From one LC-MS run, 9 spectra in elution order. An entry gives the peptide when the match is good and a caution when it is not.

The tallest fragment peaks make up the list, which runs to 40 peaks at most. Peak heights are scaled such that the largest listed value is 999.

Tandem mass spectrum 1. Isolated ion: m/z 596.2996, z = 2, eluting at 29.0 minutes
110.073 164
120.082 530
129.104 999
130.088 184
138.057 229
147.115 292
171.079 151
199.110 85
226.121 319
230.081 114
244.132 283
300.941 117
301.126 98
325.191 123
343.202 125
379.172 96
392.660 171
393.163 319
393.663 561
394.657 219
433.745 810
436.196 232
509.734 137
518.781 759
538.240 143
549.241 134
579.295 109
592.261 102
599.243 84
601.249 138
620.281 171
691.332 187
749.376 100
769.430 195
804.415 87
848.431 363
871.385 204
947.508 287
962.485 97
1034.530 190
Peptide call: no reliable match

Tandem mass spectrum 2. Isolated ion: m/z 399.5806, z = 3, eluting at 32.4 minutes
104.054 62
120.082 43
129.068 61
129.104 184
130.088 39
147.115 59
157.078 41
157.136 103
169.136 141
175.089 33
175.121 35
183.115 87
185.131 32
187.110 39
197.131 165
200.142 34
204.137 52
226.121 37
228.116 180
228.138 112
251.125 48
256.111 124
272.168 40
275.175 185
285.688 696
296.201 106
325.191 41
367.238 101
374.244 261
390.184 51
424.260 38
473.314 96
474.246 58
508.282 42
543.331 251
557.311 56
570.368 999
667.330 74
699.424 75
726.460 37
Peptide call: LAANKPLNSIR - 25%
Fragment matches: 157.136 is a2+, 699.424 is y6+, 175.121 is y1+, 185.131 is b2+

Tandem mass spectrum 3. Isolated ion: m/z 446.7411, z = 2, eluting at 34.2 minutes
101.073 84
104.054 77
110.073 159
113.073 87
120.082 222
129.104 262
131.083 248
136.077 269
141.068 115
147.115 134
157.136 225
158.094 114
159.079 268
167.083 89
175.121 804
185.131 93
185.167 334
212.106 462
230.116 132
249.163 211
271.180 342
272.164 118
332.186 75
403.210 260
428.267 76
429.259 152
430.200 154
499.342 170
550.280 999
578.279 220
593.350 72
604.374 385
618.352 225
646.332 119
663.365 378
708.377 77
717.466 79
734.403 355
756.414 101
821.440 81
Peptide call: no reliable match

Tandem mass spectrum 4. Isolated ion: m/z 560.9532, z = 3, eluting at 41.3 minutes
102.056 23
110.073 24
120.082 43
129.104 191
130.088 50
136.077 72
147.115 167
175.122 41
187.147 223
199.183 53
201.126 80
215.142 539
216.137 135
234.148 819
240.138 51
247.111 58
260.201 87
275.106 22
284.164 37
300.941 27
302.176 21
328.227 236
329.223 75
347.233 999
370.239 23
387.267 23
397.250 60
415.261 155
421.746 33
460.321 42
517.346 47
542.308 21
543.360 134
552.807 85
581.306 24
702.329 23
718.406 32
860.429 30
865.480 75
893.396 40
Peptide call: QYEVSTLYHQGDLK - 70%
Fragment matches: 147.115 is y1+, 260.201 is y2+, 136.077 is imm(Y), 130.088 is y1-NH3+, 860.429 is y7+, 110.073 is imm(H), 581.306 is y10++, 102.056 is imm(E), 275.106 is b2-NH3+

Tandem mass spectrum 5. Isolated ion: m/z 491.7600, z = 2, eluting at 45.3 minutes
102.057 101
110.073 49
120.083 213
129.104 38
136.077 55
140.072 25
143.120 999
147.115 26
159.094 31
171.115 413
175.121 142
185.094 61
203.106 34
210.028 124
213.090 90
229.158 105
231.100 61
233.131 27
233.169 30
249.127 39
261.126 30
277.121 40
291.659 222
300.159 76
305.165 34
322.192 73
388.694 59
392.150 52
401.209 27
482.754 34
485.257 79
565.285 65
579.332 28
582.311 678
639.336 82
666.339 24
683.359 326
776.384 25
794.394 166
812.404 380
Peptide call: no confident match

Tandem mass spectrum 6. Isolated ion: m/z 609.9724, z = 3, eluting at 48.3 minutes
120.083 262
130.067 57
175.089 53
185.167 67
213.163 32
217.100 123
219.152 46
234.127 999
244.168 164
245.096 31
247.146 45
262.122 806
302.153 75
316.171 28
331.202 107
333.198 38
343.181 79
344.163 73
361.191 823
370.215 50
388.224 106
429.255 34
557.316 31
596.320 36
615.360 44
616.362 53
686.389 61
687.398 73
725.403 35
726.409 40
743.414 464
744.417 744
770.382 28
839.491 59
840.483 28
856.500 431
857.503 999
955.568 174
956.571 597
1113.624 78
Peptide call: unassigned

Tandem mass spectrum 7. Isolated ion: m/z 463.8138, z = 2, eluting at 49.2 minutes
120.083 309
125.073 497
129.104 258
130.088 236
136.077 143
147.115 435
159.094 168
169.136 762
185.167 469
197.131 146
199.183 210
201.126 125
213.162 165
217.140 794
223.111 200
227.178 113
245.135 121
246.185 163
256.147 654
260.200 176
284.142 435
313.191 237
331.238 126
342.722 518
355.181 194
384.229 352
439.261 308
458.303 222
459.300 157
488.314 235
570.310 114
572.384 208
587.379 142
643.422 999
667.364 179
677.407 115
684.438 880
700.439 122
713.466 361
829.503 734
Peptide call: no peptide assigned

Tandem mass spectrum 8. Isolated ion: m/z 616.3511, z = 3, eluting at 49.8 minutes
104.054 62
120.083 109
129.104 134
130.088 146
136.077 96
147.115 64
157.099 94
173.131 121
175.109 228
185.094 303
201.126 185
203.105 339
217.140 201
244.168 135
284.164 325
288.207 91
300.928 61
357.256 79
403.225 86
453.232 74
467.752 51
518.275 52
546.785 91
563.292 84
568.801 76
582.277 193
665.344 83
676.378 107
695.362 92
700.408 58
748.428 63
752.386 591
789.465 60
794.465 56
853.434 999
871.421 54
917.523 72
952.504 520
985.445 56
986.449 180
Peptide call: none found

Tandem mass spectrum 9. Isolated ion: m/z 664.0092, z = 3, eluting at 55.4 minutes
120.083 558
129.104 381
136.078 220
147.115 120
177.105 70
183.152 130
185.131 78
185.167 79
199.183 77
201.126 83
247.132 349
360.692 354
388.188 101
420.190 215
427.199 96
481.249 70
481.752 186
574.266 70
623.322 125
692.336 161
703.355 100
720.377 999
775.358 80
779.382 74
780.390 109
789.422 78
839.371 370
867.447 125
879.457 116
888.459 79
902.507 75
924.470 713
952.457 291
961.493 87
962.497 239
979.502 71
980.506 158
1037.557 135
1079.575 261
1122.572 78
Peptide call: unassigned

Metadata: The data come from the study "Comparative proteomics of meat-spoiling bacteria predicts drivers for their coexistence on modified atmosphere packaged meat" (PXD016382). The sample: material: bacterial cells; medium: meat simulation medium; time: exponential growth phase. The enzyme used for digestion was trypsin. The instrument was Q Exactive HF-X, and the fragmentation method was HCD.